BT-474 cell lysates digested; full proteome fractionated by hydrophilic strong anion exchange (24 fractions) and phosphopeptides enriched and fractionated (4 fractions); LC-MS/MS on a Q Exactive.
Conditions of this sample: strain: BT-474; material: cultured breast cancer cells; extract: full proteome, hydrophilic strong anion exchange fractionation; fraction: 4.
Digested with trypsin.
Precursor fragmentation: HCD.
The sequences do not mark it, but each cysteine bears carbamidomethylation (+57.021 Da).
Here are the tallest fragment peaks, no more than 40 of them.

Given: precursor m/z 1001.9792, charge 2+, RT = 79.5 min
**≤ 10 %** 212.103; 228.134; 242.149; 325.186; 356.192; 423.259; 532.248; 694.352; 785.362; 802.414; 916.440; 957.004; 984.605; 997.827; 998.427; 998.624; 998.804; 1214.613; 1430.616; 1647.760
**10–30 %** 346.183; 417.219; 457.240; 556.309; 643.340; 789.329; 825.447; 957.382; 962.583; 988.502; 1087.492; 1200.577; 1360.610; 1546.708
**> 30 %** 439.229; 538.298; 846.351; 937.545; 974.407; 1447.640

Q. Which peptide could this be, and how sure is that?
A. [+43.0058]-AIQTVSCLLQGPCDAGNR
Confidence in the match: firm

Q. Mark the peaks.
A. b2+ = 228.134, internal IQ = 242.149, y3+ = 346.183, b3+ = 356.192, y4+ = 417.219, b4-H2O+ = 439.229, b4+ = 457.240, y5+ = 532.248, b5-H2O+ = 538.298, b5+ = 556.309, b6+ = 643.340, b7-H2O+ = 785.362, y7+ = 789.329, y8+ = 846.351, y9-NH3+ = 957.382, y9+ = 974.407, y10+ = 1087.492, y11+ = 1200.577, b11+ = 1214.613, y12+ = 1360.610, y13-NH3+ = 1430.616, y13+ = 1447.640, y14+ = 1546.708, y15+ = 1647.760

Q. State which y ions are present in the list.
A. y3, y4, y5, y7, y8, y9, y10, y11, y12, y13, y14 and y15.

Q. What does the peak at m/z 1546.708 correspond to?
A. The annotation at m/z 1546.708 is y14+, which stands for the last 14 residues (VSCLLQGPCDAGNR), charge 1+.

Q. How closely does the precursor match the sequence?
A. Calc. m/z 1001.9753, error +3.9 ppm.